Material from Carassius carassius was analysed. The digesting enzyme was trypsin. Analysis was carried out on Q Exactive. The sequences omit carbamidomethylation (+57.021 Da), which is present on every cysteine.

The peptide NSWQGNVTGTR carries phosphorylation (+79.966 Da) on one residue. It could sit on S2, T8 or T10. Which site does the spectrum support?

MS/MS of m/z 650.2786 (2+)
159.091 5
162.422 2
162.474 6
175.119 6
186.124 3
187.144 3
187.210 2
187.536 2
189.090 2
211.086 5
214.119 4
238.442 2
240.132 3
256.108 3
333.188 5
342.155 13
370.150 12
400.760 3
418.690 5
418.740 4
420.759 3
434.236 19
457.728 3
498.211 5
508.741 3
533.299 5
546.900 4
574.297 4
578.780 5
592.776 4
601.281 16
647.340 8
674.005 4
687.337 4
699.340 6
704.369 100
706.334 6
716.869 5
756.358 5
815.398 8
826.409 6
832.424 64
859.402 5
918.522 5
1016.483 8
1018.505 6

The peptide is NS[Phospho]WQGNVTGTR; the site is S2. The signal assigned to y4 at 434.236, y7 at 704.369 and y8 at 832.424 is compatible with S2 and not with T8. Looking at y4 at 434.236, y7 at 704.369 and y8 at 832.424, the match is with S2, not with T10.

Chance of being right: 0.99
Explained peaks: y1 (175.119) | y3 (333.188) | y4 (434.236) | y5 (533.299) | y6 (647.340) | y7 (704.369) | y8 (832.424) | y9 (1018.505) | y7-NH3 (687.337) | y8-NH3 (815.398) | b3-H3PO4 (370.150) | b4-H3PO4 (498.211) | precursor-H3PO4++ (601.281) | internal NV-CO (186.124) | internal NV (214.119) | immonium W (159.091)